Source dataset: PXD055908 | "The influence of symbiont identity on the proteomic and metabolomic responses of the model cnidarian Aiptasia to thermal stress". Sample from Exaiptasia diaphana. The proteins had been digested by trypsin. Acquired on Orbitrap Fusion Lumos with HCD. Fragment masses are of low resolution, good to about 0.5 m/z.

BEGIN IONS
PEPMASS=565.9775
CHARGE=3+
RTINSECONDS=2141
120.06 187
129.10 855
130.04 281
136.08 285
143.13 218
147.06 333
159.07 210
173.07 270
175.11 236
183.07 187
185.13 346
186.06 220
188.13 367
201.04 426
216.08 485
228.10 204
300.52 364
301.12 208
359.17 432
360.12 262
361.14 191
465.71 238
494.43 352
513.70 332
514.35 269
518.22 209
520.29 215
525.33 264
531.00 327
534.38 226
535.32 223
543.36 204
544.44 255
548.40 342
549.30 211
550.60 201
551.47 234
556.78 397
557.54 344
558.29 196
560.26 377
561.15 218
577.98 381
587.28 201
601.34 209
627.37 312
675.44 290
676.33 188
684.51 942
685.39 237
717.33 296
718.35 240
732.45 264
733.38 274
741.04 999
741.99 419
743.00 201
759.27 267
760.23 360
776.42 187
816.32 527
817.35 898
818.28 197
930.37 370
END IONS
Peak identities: 175.11 y1 | 188.13 a2 | 216.08 b2 | 301.12 a3 or y5²⁺ | 465.71 y8²⁺ | 494.43 y13³⁺ | 513.70 y9²⁺ | 518.22 y14³⁺ | 525.33 b5-NH3 | 560.26 parent-H2O³⁺ | 577.98 y10²⁺ | 627.37 y11²⁺ | 675.44 b12-H2O²⁺ or y12-H2O²⁺ | 684.51 y12²⁺ or b12²⁺ | 741.04 y13²⁺ | 776.42 y14²⁺ | 816.32 y7
Top hit: (+57.02)-SAINVKPLTDDRGPR (medium)
Neutral mass: 1694.911 Da